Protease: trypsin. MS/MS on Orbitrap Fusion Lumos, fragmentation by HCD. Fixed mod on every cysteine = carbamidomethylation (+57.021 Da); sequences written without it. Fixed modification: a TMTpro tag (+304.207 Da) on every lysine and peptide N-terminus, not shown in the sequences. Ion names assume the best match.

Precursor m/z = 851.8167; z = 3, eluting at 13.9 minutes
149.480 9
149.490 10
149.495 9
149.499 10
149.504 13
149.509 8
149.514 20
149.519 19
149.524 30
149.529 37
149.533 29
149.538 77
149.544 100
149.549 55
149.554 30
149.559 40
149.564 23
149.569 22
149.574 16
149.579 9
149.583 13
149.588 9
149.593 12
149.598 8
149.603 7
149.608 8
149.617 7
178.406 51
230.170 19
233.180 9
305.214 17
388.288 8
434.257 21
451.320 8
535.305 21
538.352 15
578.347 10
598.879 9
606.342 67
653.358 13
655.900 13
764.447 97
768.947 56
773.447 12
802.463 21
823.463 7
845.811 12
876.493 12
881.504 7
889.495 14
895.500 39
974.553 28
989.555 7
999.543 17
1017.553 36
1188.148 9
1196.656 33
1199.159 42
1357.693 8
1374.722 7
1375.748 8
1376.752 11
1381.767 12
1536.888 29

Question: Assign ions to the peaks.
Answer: 764.447 (y4), 606.342 (b3), 768.947 (y8(2+)), 895.500 (b11(2+)), 1017.553 (b7), 1536.888 (y8), 974.553 (y12(2+)), 434.257 (b1), 535.305 (b2), 802.463 (b5), 999.543 (b7-18), 305.214 (whole tag), 538.352 (y2), 889.495 (b6), 655.900 (y6(2+)), 845.811 (parent-18(3+)), 876.493 (y10(2+)), 773.447 (PENK internal), 578.347 (a3), 598.879 (y5(2+)), 451.320 (y1), 1357.693 (b10), 989.555 (a7)

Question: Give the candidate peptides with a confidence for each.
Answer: ETAPVSQPENKPESK
Est. probability: 99%
Close rivals: none in contention

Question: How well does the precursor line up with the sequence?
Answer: We calculate m/z 851.8162, so the error is +0.6 ppm.

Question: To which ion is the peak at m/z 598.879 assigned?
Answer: The peak at m/z 598.879 is y5(2+): the last 5 residues (KPESK), charge 2+.